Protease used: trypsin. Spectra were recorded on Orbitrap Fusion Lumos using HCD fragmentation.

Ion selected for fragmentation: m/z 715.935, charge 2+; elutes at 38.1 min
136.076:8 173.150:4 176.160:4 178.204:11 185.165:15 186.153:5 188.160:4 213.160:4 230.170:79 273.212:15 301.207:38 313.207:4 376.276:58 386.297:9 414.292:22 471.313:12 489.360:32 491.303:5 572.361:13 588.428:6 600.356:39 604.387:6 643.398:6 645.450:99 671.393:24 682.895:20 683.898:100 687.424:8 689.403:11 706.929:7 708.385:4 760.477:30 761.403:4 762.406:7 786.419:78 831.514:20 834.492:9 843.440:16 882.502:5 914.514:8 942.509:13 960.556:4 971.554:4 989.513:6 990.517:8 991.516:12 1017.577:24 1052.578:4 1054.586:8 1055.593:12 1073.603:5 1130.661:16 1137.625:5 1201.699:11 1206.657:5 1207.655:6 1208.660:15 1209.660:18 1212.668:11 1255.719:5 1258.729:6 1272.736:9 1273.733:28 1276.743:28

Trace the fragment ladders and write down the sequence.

Precursor: m/z 715.935; charge: 2+; neutral mass: 1429.855 Da.

Reading the y ions from the C-terminus, with water plus a proton (19.018) as the start:
y1 376.276: +357.258 = K(+229.16)
y2 489.360: +113.084 = L/I
y3 588.428: +99.068 = V
y4 645.450: +57.022 = G
y5 760.477: +115.027 = a gap consistent with D
y6 831.514: +71.037 = A
y7 960.556: +129.042 = E
y8 1017.577: +57.021 = G
y9 1130.661: +113.084 = L/I
The gap from the last y ion to the whole peptide (MH+) is 300.20, which corresponds to A with the terminal +229.16

b series read N-terminus first; origin at a proton (1.007):
b1 301.207: +300.200 = A with the terminal +229.16
b2 414.292: +113.085 = L/I
b3 471.313: +57.021 = G
b4 600.356: +129.043 = E
b5 671.393: +71.037 = A
b6 786.419: +115.026 = a gap consistent with D
b7 843.440: +57.021 = G
b8 942.509: +99.069 = V
b9 1055.593: +113.084 = L/I
How far from the last b ion to MH+ minus water? 357.26 = K(+229.16)

Putting the steps together: (+229.16)-ALGEA[115.026]GVLK(+229.16). This is not a full sequence. I and L are not distinguished.

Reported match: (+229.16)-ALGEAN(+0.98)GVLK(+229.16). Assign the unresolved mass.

- N(+0.98): calculated 115.027, observed 115.026
Its calculated mass is 1429.855 Da, and the precursor gives 1429.855.

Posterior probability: 0.99
Marked peaks:
- 185.17: int(VL-CO)
- 213.16: int(VL)
- 230.17: tag ion
- 273.21: a1
- 301.21: b1
- 376.28: y1
- 386.30: a2
- 414.29: b2
- 471.31: b3
- 489.36: y2
- 572.36: a4
- 588.43: y3
- 600.36: b4
- 643.40: a5
- 645.45: y4
- 671.39: b5
- 706.93: prec-H2O++
- 760.48: y5
- 786.42: b6
- 831.51: y6
- 843.44: b7
- 914.51: a8
- 942.51: b8
- 960.56: y7
- 1017.58: y8
- 1055.59: b9
- 1130.66: y9